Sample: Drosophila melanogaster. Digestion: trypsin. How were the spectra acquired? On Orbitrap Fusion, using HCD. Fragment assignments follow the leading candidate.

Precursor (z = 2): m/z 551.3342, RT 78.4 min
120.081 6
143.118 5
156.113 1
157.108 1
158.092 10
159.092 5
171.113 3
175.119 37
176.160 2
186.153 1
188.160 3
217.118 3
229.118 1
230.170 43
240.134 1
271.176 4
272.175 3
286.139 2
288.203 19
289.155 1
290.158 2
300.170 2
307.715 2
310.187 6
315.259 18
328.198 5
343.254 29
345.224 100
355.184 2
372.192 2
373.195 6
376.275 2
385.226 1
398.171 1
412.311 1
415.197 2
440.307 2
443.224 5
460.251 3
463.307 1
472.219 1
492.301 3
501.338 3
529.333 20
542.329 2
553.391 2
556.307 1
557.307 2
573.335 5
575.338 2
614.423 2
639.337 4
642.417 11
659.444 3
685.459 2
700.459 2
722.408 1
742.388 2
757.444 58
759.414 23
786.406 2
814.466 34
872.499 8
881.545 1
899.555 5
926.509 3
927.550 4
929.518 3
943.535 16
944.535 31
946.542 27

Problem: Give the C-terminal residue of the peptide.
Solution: R, that is, arginine.

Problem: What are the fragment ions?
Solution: 175.119 [y1], 288.203 [y2], 345.224 [y3], 460.251 [y4], 573.335 [y5], 759.414 [y6], 343.254 [b1], 529.333 [b2], 642.417 [b3], 757.444 [b4], 814.466 [b5], 927.550 [b6], 157.108 [y1-H2O], 158.092 [y1-NH3], 271.176 [y2-NH3], 328.198 [y3-NH3], 443.224 [y4-NH3], 556.307 [y5-NH3], 742.388 [y6-NH3], 315.259 [a1], 501.338 [a2], 614.423 [a3], 899.555 [a6], 542.329 [p-H2O(2+)], 143.118 [internal GI-CO], 171.113 [internal GI], 229.118 [internal LD], 272.175 [internal WL-CO], 286.139 [internal LDG], 300.170 [internal WL], 415.197 [internal WLD], 472.219 [internal WLDG], 159.092 [Imm-W], 230.170 [whole tag]

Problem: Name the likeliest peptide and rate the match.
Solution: (+229.16)-IWLDGIR, very high

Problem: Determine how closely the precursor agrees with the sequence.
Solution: Compared with the calculated m/z (551.3345), the error amounts to -0.6 ppm.

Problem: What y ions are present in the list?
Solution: y1, y2, y3, y4, y5 and y6.